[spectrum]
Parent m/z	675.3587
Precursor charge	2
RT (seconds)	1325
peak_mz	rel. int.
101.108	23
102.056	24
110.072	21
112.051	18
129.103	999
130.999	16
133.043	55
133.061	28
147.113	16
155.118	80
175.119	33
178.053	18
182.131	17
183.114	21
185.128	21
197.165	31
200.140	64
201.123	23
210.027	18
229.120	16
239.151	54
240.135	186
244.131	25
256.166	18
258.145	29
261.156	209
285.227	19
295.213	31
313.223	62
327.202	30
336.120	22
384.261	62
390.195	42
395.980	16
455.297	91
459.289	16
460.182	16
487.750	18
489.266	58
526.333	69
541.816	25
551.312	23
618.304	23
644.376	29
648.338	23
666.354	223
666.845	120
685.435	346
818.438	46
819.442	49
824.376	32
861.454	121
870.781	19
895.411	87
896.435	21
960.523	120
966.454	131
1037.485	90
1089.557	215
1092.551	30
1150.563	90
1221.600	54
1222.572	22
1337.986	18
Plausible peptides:
- KALAAAGYDVEKN (0.99)
Mods: none | Calculated monoisotopic mass: 1348.6987 Da | Precursor error: +3.1 ppm | Backbone bonds with an ion: 10 of 12 | Neutral mass: 1348.703 Da | Residues the ladder does not order: G7-D9
Identified fragments: y(1) = 133.061 | y(2) = 261.156 | y(3) = 390.195 | y(4) = 489.266 | y(7) = 824.376 | y(8) = 895.411 | y(9) = 966.454 | y(10) = 1037.485 | y(11) = 1150.563 | y(12) = 1221.600 | b(2) = 200.140 | b(3) = 313.223 | b(4) = 384.261 | b(5) = 455.297 | b(6) = 526.333 | b(9) = 861.454 | b(10) = 960.523 | b(11) = 1089.557 | y(2)-NH3 = 244.131 | b(2)-H2O = 182.131 | b(2)-NH3 = 183.114 | b(3)-H2O = 295.213 | a(1) = 101.108 | a(3) = 285.227 | parent-H2O²⁺ = 666.354 | parent-NH3²⁺ = 666.845 | internal-AL = 185.128 | internal-VE-CO = 201.123 | internal-VE = 229.120 | internal-EK-H2O = 240.135 | internal-ALA = 256.166 | internal-EK = 258.145 | internal-ALAA = 327.202 | internal-GYD = 336.120 | imm E = 102.056

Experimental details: The sample was prepared from Homo sapiens. Sample conditions: strain: HUVEC; material: endothelial cell lysate immunoprecipitate; treatment: VEGF; time: 30 min; extract: control IP (mouse IgG); method: nanoLC-MS/MS Q Exactive, label-free DDA. Dissociation method: HCD.